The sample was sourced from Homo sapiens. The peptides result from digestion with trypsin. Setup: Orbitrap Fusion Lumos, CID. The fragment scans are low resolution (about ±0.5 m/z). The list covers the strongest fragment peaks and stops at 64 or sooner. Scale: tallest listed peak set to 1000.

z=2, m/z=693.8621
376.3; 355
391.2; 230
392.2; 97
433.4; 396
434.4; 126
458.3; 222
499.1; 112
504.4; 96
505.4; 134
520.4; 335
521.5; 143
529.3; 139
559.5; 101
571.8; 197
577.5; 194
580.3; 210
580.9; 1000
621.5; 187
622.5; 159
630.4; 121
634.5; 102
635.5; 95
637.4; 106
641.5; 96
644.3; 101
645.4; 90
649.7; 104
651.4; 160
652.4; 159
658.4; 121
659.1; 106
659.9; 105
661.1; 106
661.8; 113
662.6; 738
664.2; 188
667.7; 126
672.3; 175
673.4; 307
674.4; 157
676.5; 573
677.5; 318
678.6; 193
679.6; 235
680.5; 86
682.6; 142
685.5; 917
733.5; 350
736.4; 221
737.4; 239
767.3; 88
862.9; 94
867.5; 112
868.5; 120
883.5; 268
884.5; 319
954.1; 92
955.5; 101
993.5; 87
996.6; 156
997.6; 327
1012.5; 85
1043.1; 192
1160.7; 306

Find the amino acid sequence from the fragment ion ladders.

Charge 2+ and m/z 693.8621 put the neutral mass of the precursor at 1385.710 Da.

Start at 19.018 (water plus a proton) and follow the y series from the C-terminus:
y1 376.3: +357.3 = K(+229.16)
y2 433.4: +57.1 = G
y3 520.4: +87.0 = S
y4 621.5: +101.1 = T
y5 736.4: +114.9 = D
y6 883.5: +147.1 = a mass that would fit F, or M(+15.99)
y7 996.6: +113.1 = L/I
From the last y ion to the intact peptide (MH+): 390.1 = a stretch of undetermined residues

Reading from the N-terminal end, the b series starts at a proton (1.007):
b(n) 391.2: +390.2 = a stretch of undetermined residues
b(n) 504.4: +113.2 = L/I
b(n) 651.4: +147.0 = a mass that would fit F, or M(+15.99)
b(n) 867.5: +216.1 = maybe D + T, or E + S; order not shown
Going from the last b ion to the whole peptide (MH+ minus water): 501.2 = a stretch of undetermined residues

That gives <gap 390.2>L<gap 147.0>DTSGK[TMT6plex]; these steps do not settle the rest. Any L could be I.

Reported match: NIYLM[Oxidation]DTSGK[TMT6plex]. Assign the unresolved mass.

390.2 = NIY (calculated 390.190)
147.0 = M[Oxidation] (calculated 147.035)
The whole peptide comes to 1385.706 Da, against 1385.710 measured.

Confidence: almost certain, 99%
Peak identities:
y1: 376.3
b3: 391.2
y2: 433.4
y2 isotope: 434.4
b4: 504.4
y3: 520.4
y3 isotope: 521.5
y8++: 580.3
y4: 621.5
b5: 651.4
y5: 736.4
b7: 867.5
y6: 883.5
b9-H2O: 993.5
y7: 996.6